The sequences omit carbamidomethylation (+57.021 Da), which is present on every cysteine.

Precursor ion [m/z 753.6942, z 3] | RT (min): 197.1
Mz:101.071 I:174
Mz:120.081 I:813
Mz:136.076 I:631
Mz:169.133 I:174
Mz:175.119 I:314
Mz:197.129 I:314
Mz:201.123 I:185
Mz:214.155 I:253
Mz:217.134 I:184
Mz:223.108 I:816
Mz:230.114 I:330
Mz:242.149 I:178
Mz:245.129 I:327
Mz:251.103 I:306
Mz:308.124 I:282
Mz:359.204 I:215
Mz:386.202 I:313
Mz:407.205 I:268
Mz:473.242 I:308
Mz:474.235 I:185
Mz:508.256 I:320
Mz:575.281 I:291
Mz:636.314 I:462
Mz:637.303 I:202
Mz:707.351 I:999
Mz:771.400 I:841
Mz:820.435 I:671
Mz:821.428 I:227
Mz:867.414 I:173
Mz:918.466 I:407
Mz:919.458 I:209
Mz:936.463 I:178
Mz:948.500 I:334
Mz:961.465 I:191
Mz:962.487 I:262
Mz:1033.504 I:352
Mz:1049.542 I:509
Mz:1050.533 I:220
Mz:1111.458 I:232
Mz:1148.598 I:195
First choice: SYGVEDPEYAVTQLAQTTMR
Reliability: very strong
Other possibilities: none in contention
Molecular formula: C97H151N25O35S; Calculated monoisotopic mass: 2258.0525 Da; Protein: Stomatin-like protein 2, mitochondrial (STOML2, Q9UJZ1); Residues: 116-135; Precursor neutral mass: 2258.061 Da
Identified fragments: y1 = 175.12; y3 = 407.21; y4 = 508.26; y5 = 636.31; y6 = 707.35; y7 = 820.44; y8 = 948.50; y9 = 1049.54; b2 = 251.10; b3 = 308.12; b10 = 1111.46; a2 = 223.11; internal VT = 201.12; internal TQ = 230.11; imm Q = 101.07; imm Y = 136.08
Probable second peptide in the scan: QLPADSPGTPFLDFPVTDSPR (3+), giving b2 = 242.15; y3 = 359.20; y5 = 575.28; y7 = 771.40; y8 = 918.47

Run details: Source species: Homo sapiens. Recorded for this sample: material: colorectal tissue, microdissected cells (FFPE); clinical group: cancer. MS2 fragmentation method: HCD.